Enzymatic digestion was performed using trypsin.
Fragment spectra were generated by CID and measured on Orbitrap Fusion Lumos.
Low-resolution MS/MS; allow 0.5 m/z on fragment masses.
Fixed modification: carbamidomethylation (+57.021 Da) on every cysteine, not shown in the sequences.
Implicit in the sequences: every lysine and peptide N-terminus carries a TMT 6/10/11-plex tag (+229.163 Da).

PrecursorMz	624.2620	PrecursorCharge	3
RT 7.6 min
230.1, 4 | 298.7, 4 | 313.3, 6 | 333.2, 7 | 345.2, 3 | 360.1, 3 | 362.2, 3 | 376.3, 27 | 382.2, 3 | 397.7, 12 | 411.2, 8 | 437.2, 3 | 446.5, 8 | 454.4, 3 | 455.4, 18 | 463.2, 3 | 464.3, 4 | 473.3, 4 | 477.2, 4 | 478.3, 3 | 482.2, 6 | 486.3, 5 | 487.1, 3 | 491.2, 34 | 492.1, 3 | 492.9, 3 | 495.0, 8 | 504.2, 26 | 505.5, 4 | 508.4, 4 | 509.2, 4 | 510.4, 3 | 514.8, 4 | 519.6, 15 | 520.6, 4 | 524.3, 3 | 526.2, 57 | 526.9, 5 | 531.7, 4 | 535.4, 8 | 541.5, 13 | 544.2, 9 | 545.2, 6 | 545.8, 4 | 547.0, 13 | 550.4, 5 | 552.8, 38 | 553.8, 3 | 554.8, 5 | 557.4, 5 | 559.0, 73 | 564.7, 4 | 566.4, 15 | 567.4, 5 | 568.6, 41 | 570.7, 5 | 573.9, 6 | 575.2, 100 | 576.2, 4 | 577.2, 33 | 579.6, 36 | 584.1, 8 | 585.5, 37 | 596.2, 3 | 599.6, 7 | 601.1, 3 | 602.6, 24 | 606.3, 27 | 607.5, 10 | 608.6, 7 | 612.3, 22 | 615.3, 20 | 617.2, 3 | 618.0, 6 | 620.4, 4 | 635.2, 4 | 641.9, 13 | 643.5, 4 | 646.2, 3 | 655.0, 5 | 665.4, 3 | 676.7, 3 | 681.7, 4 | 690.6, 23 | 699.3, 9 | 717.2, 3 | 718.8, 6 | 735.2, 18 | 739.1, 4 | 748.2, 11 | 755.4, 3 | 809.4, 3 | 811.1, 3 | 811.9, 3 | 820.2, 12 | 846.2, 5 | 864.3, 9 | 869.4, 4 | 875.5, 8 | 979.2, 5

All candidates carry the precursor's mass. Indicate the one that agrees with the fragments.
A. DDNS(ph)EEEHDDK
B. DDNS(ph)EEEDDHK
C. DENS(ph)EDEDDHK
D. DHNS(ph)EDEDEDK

The answer is D, DHNS(ph)EDEDEDK.

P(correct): 99%
Assigned peaks: 345.2 [b1]; 376.3 [y1]; 397.7 [b5-H3PO4²⁺]; 455.4 [b6-H3PO4²⁺]; 482.2 [b2]; 491.2 [y2]; 492.1 [y2 iso1]; 504.2 [b6²⁺]; 519.6 [b7-H3PO4²⁺]; 568.6 [b7²⁺]; 577.2 [b8-H3PO4²⁺]; 596.2 [b3]; 620.4 [y3]; 641.9 [b9-H3PO4²⁺]; 690.6 [b9²⁺]; 699.3 [b10-H3PO4²⁺]; 735.2 [y4]; 748.2 [b10²⁺]; 864.3 [y5]